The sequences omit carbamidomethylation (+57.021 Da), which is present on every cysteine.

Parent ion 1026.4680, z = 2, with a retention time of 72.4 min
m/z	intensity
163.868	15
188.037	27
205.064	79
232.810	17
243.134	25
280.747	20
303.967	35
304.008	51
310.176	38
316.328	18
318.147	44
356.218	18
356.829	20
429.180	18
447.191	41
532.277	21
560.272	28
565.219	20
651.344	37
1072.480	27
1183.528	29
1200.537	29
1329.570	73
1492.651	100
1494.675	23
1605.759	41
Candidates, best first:
1. GM(+15.99)LELYEQEEYNNLYK	99%
Modifications: oxidation on M2; Formula: C91H134N20O32S; Precursor error: +1.0 ppm; Observed mass: 2050.921 Da
Peak assignments:
b2: 205.064
internal LE: 243.134
y2: 310.176
b3: 318.147
internal LEL: 356.218
b4-H2O: 429.180
b4: 447.191
a5: 532.277
b5: 560.272
y5: 651.344
y8: 1072.480
y9-NH3: 1183.528
y9: 1200.537
y10: 1329.570
y11: 1492.651
y12: 1605.759

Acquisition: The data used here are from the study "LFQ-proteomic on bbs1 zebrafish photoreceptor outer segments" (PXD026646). In terms of species, the sample is from Danio rerio. Outer segments isolated from dissected retinae, sucrose gradient enrichment, iST kit digestion (trypsin), iRT spike-in; nanoLC C18 (M-Class) on Q Exactive HF-X, DDA top20 HCD, label-free quantification. Experimental condition: material: photoreceptor outer segments (retina); genotype: bbs1 knockout; time: adult, 5 months; extract: sucrose gradient enriched outer segments. Digestion enzyme: trypsin. Fragmented using HCD.